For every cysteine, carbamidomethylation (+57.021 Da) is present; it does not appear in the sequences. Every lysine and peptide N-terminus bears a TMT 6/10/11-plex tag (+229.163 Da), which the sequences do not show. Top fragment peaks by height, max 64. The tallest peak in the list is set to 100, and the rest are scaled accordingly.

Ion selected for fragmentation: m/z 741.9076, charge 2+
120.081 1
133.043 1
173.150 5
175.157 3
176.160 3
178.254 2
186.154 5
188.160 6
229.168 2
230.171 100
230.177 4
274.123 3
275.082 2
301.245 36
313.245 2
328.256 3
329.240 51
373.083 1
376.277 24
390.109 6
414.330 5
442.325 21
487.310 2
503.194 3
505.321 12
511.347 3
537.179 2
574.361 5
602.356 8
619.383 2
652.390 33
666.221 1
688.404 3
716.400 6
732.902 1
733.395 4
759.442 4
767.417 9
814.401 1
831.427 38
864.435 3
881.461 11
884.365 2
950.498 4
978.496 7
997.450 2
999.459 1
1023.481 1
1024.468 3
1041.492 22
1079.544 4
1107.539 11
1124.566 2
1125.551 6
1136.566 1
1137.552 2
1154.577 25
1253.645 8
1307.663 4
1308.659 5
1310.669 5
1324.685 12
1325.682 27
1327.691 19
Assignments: {"120.081": "imm(F)", "133.043": "imm(C(cam))", "230.171": "intact tag", "274.123": "IC internal", "275.082": "CN internal", "301.245": "a1", "329.240": "b1", "376.277": "y1", "390.109": "CND internal", "414.330": "a2", "442.325": "b2", "487.310": "y2-H2O", "503.194": "ICND internal", "505.321": "y2", "537.179": "CNDF internal", "574.361": "a3", "602.356": "b3", "652.390": "y3", "688.404": "a4", "716.400": "b4", "732.902": "p-H2O 2+", "733.395": "p-NH3 2+", "767.417": "y4", "814.401": "b5-NH3", "831.427": "b5", "864.435": "y5-NH3", "881.461": "y5", "950.498": "a6", "978.496": "b6", "1023.481": "y6-H2O", "1024.468": "y6-NH3", "1041.492": "y6", "1079.544": "a7", "1107.539": "b7", "1136.566": "y7-H2O", "1137.552": "y7-NH3", "1154.577": "y7"}
Possible identities:
#1 VICNDFEK (99%)
Formula: C60[13C]8H109N13[15N]2O19S | Precursor mass error: +3.5 ppm | Matched intensity: 77% | From protein: Xanthine dehydrogenase (Dhaf_3138, B8G0A0) | Location: 256-263 | Order not fixed by the main ion series: none

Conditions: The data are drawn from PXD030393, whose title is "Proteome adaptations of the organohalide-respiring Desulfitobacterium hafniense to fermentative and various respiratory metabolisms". Sample origin: Desulfitobacterium hafniense DCB-2. Conditions of this sample: strain: DCB-2; material: cells; extract: OFF-Gel peptide fraction; fraction: 02. Peptides were generated by digestion with trypsin. MS/MS on Orbitrap Fusion Lumos, fragmentation by HCD.